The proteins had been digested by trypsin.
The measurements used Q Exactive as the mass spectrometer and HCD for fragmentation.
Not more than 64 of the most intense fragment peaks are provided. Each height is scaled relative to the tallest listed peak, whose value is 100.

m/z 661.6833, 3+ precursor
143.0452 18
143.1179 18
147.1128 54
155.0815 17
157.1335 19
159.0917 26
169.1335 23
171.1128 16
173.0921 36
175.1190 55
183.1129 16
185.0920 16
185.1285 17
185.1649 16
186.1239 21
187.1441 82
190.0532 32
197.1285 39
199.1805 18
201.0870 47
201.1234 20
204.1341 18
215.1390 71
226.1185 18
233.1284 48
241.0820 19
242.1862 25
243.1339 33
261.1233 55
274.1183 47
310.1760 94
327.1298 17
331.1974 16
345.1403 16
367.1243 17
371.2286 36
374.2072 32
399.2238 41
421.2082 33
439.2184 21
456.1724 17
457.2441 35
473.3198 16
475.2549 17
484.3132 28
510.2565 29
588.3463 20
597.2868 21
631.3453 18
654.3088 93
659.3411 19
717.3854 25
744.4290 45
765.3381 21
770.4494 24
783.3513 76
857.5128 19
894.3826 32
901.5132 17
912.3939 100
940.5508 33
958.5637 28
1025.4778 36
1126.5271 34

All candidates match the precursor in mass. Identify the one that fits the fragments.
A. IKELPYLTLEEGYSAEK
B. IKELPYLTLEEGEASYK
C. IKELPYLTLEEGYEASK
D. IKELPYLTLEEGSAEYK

D fits best. Count of matched b and y ions: 13 for A, 14 for B, 13 for C and 16 for D.

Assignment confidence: near certain, 99%
Peak labels: y1 = 147.1128; y2 = 310.1760; y3 = 439.2184; y4 = 510.2565; y5 = 597.2868; y6 = 654.3088; y7 = 783.3513; y8 = 912.3939; y9 = 1025.4778; y10 = 1126.5271; b2 = 242.1862; b3 = 371.2286; b4 = 484.3132; b6 = 744.4290; b7 = 857.5128; b8 = 958.5637; y3-H2O = 421.2082; y7-H2O = 765.3381; y8-H2O = 894.3826; b8-H2O = 940.5508; internal-AE-CO = 173.0921; internal-LT-CO = 187.1441; internal-LT-H2O = 197.1285; internal-AE = 201.0870; internal-LT = 215.1390; internal-PY-CO = 233.1284; internal-EL = 243.1339; internal-PY = 261.1233; internal-EGSA = 345.1403; internal-LPY = 374.2072; internal-PYLT = 475.2549; internal-PYLTLE = 717.3854